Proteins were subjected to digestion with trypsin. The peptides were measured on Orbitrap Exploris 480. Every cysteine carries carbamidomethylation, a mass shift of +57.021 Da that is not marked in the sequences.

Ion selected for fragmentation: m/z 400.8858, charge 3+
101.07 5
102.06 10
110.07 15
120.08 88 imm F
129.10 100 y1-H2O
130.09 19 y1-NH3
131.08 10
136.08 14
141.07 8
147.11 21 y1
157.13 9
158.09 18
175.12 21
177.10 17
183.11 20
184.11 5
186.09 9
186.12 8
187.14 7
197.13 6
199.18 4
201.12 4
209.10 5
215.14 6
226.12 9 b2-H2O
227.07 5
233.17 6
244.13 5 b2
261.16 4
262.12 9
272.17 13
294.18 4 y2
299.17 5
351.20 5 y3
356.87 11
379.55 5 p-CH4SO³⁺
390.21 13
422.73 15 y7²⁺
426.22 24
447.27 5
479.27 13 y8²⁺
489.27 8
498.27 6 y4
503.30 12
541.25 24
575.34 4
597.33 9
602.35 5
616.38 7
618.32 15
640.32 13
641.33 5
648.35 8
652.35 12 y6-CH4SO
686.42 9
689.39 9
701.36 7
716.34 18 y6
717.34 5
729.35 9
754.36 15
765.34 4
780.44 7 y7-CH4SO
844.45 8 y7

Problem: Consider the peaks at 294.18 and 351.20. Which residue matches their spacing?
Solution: The observed gap, 57.02, agrees with the residue mass of glycine (G), 57.02.

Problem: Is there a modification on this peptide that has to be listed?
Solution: Yes - oxidation on M6.

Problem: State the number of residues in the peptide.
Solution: It has 10 residues.

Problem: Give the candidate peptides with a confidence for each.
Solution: DKIKAM[Oxidation]FGFK
Match confidence: 99%
Alternative assignments: none close

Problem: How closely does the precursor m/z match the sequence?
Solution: Error -1.4 ppm vs. calculated m/z 400.8864.